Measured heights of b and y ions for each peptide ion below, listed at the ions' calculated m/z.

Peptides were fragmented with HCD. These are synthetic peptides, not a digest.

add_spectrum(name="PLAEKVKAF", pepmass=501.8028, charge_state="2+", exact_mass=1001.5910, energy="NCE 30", moz=np.array([166.086, 211.144, 237.123, 282.181, 365.218, 383.745, 396.734, 411.224, 419.263, 453.276, 464.287, 539.319, 592.382, 638.387, 721.424, 792.461, 905.545]), intensity=np.array([630, 710, 230, 180, 240, 170, 230, 80, 390, 410, 60, 100, 120, 150, 150, 1000, 350]), annotation=["y1", "b2", "y2", "b3", "y3", "b7^2+", "y7^2+", "b4", "b8^2+", "y8^2+", "y4", "b5", "y5", "b6", "y6", "y7", "y8"])

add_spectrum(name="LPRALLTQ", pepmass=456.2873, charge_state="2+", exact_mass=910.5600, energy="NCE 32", moz=np.array([147.076, 248.124, 361.208, 367.245, 438.282, 551.366, 664.450, 701.430, 765.498, 798.483]), intensity=np.array([950, 510, 60, 60, 110, 590, 1000, 90, 380, 260]), annotation=["y1", "y2", "y3", "b3", "b4", "b5", "b6", "y6", "b7", "y7"])

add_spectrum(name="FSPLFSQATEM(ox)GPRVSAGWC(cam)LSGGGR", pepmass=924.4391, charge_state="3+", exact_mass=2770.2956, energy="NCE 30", moz=np.array([175.119, 235.108, 332.160, 346.183, 433.215, 445.245, 546.299, 592.313, 706.330, 730.365, 758.875, 807.404, 832.393, 832.909, 876.425, 892.409, 896.914, 947.438, 949.431, 982.957, 1046.986, 1090.502, 1107.500, 1164.036, 1220.578, 1269.105, 1270.589]), intensity=np.array([46, 126, 57, 11, 23, 218, 23, 80, 23, 34, 149, 23, 161, 103, 46, 23, 161, 368, 46, 471, 333, 1000, 57, 919, 172, 218, 115]), annotation=["y1", "b2", "b3", "y4", "y5", "b4", "y6", "b5", "y7", "y14^2+", "y15^2+", "b7", "y16^2+", "b15^2+", "b16^2+", "y8", "y17^2+", "y18^2+", "y9", "y19^2+", "y20^2+", "y21^2+", "y11", "y22^2+", "y23^2+", "y24^2+", "b24^2+"])

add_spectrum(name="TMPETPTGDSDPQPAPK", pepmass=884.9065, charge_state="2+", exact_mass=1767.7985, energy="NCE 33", moz=np.array([147.113, 233.095, 244.166, 315.203, 330.148, 412.255, 459.191, 560.238, 605.291, 637.367, 655.815, 752.394, 768.862, 834.383, 839.426, 954.453, 1011.474, 1112.522, 1209.575, 1310.622, 1439.665, 1536.718]), intensity=np.array([20, 80, 340, 20, 10, 350, 20, 20, 260, 1000, 240, 30, 450, 10, 100, 40, 110, 90, 820, 150, 30, 90]), annotation=["y1", "b2", "y2", "y3", "b3", "y4", "b4", "b5", "y12^2+", "y6", "y13^2+", "y7", "y15^2+", "y16^2+", "y8", "y9", "y10", "y11", "y12", "y13", "y14", "y15"])

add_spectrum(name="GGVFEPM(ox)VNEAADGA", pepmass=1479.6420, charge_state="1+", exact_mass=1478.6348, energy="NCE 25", moz=np.array([490.230, 647.263, 734.318, 746.332, 833.386, 947.429, 990.420, 1076.472, 1119.462, 1147.509, 1218.546, 1266.531, 1333.573, 1390.594]), intensity=np.array([20, 20, 90, 30, 300, 90, 1000, 170, 80, 210, 150, 40, 170, 30]), annotation=["b5", "y7", "b7", "y8", "b8", "b9", "y10", "b10", "y11", "b11", "b12", "y12", "b13", "b14"])

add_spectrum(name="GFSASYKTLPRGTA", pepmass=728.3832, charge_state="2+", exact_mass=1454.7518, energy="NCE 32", moz=np.array([205.097, 292.129, 363.166, 422.256, 450.198, 501.278, 503.788, 547.304, 582.822, 604.825, 614.362, 626.338, 699.872, 715.410, 842.404, 843.505, 955.488, 1006.568, 1093.600, 1164.637, 1251.669]), intensity=np.array([182, 227, 91, 91, 91, 500, 45, 227, 182, 45, 273, 455, 91, 1000, 91, 545, 136, 409, 409, 91, 136]), annotation=["b2", "b3", "b4", "y8^2+", "b5", "y5", "y9^2+", "y10^2+", "y11^2+", "b11^2+", "y6", "y12^2+", "y13^2+", "y7", "b8", "y8", "b9", "y9", "y10", "y11", "y12"])

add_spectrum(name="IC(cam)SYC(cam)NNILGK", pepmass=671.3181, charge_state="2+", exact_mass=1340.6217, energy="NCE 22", moz=np.array([147.113, 204.134, 274.122, 317.218, 361.154, 430.302, 524.217, 534.761, 544.345, 614.776, 658.388, 818.419, 912.334, 981.482, 1025.418, 1068.514, 1138.502, 1228.545]), intensity=np.array([50, 310, 610, 170, 110, 30, 20, 10, 20, 540, 60, 180, 40, 190, 90, 1000, 90, 90]), annotation=["y1", "y2", "b2", "y3", "b3", "y4", "b4", "y9^2+", "y5", "y10^2+", "y6", "y7", "b7", "y8", "b8", "y9", "b9", "y10"])

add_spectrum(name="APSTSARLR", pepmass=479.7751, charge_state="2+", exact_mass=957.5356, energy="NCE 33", moz=np.array([169.097, 175.119, 256.129, 288.203, 352.214, 395.730, 444.257, 602.373, 671.347, 703.421, 784.431, 790.453, 887.506]), intensity=np.array([220, 580, 60, 50, 50, 90, 1000, 70, 120, 60, 70, 230, 50]), annotation=["b2", "y1", "b3", "y2", "y6^2+", "y7^2+", "y8^2+", "y5", "b7", "y6", "b8", "y7", "y8"])

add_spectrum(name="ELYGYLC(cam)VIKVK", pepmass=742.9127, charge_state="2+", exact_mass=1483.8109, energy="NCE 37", moz=np.array([147.113, 243.134, 246.181, 373.733, 374.276, 406.197, 430.275, 463.219, 487.360, 511.807, 540.318, 586.429, 621.849, 626.282, 746.459, 859.543, 1022.607, 1079.628, 1242.692]), intensity=np.array([500, 1000, 580, 40, 940, 70, 70, 130, 630, 60, 110, 330, 80, 40, 770, 570, 190, 570, 260]), annotation=["y1", "b2", "y2", "y6^2+", "y3", "b3", "y7^2+", "b4", "y4", "y8^2+", "y9^2+", "y5", "y10^2+", "b5", "y6", "y7", "y8", "y9", "y10"])

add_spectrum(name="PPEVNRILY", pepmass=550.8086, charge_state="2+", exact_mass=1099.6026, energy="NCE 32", moz=np.array([182.081, 195.113, 295.165, 324.155, 347.188, 403.730, 423.224, 460.272, 502.282, 564.350, 678.393, 693.368, 777.462, 806.452, 906.504, 919.536, 1003.557]), intensity=np.array([100, 50, 60, 40, 60, 50, 20, 110, 670, 30, 150, 10, 390, 20, 420, 10, 1000]), annotation=["y1", "b2", "y2", "b3", "b6^2+", "b7^2+", "b4", "b8^2+", "y8^2+", "y4", "y5", "b6", "y6", "b7", "y7", "b8", "y8"])

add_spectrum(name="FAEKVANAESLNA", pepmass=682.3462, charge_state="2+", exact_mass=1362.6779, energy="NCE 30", moz=np.array([204.098, 219.113, 317.182, 348.155, 404.214, 416.222, 476.250, 480.743, 524.259, 575.319, 604.294, 646.356, 760.399, 831.436, 888.442, 960.479, 1047.510, 1160.595]), intensity=np.array([1000, 400, 110, 160, 90, 140, 130, 310, 330, 320, 60, 420, 220, 380, 60, 410, 550, 240]), annotation=["y2", "b2", "y3", "b3", "y4", "b8^2+", "b4", "b9^2+", "b10^2+", "b5", "y6", "b6", "b7", "b8", "y9", "b9", "b10", "b11"])

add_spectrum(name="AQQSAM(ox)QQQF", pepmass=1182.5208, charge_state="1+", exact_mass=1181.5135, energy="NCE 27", moz=np.array([200.103, 294.145, 328.162, 415.194, 422.203, 486.231, 550.262, 633.266, 697.297, 761.325, 768.334, 855.367, 889.383, 983.425, 1017.442]), intensity=np.array([80, 110, 210, 170, 120, 310, 240, 840, 780, 980, 240, 350, 1000, 440, 820]), annotation=["b2", "y2", "b3", "b4", "y3", "b5", "y4", "b6", "y5", "b7", "y6", "y7", "b8", "y8", "b9"])

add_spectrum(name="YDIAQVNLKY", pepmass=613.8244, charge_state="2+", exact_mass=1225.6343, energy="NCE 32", moz=np.array([182.081, 279.098, 310.176, 382.719, 392.182, 423.260, 463.219, 474.779, 523.287, 537.303, 591.277, 636.372, 690.346, 764.430, 804.389, 835.467, 917.473, 948.551, 1045.568, 1063.578]), intensity=np.array([100, 1000, 380, 10, 280, 90, 80, 20, 20, 260, 60, 290, 30, 300, 20, 780, 30, 350, 10, 260]), annotation=["y1", "b2", "y2", "y6^2+", "b3", "y3", "b4", "y8^2+", "b9^2+", "y4", "b5", "y5", "b6", "y6", "b7", "y7", "b8", "y8", "b9", "y9"])